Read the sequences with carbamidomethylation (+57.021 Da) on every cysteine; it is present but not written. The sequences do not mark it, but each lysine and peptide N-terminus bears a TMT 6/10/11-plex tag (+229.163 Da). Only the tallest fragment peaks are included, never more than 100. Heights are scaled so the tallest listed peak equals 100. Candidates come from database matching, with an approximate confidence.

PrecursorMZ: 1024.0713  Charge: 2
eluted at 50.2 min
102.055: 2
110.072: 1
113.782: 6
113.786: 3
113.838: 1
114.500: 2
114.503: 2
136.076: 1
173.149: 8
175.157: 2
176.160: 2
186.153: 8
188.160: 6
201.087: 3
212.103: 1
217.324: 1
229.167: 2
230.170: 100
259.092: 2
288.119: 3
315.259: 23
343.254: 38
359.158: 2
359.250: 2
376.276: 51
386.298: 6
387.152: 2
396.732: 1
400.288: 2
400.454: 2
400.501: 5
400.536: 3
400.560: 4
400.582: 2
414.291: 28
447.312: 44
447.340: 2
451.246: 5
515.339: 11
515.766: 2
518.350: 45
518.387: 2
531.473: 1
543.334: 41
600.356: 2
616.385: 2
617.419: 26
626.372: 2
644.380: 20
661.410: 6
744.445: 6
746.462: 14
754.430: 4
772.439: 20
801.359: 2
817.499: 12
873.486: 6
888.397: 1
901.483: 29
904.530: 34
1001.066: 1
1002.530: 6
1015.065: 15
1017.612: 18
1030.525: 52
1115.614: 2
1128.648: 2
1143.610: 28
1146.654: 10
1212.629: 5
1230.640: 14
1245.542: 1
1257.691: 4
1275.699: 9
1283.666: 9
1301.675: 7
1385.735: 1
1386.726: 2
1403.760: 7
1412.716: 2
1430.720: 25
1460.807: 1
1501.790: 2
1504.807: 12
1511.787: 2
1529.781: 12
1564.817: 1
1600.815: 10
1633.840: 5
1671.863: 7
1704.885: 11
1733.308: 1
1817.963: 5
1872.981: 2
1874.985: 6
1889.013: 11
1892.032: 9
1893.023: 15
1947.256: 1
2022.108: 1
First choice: LAETQEEISAEVAAK 0.99
Modified residues: only the fixed ones
Chemical formula: C83[13C]8H153N19[15N]2O31
Mass error: +1.5 ppm
Explained intensity: 85%
Source protein: RNA-binding protein Luc7-like (Luc7l2, B2RYP6)
Protein positions: 108-122
Species: Rattus norvegicus
Neutral mass: 2046.128 Da
Order taken from the database: none
Fragment annotation: intact tag at 230.170, b7 at 1030.525, y1 at 376.276, y3 at 518.350, y2 at 447.312, b3 at 543.334, b1 at 343.254, y7 at 904.530, b6 at 901.483, b8 at 1143.610, b2 at 414.291, y4 at 617.419, b11 at 1430.720, a1 at 315.259, b5 at 772.439, b4 at 644.380, y8 at 1017.612, precursor-H2O^2+ at 1015.065, b9 at 1230.640, y5 at 746.462, y12 at 1504.807, y6 at 817.499, b12 at 1529.781, y14 at 1704.885, a3 at 515.339, y9 at 1146.654, b13 at 1600.815, y10 at 1275.699, b10-H2O at 1283.666, b10 at 1301.675, b14 at 1671.863, y11 at 1403.760, a7 at 1002.530, a6 at 873.486, a2 at 386.298, a5 at 744.445, y13 at 1633.840, b9-H2O at 1212.629, y10-H2O at 1257.691, b5-H2O at 754.430, AE internal at 201.087, SAE internal at 288.119, a8 at 1115.614, a4 at 616.385, QEE internal at 387.152, EE internal at 259.092, imm. E at 102.055, y11-NH3 at 1386.726, a12 at 1501.790, ETQ internal at 359.158, b4-H2O at 626.372, b12-H2O at 1511.787, y9-H2O at 1128.648, b11-H2O at 1412.716, y1-NH3 at 359.250, y11-H2O at 1385.735

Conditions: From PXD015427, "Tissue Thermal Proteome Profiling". organism=Rattus norvegicus. For digestion, trypsin was used. Run on Q Exactive, fragmented with HCD.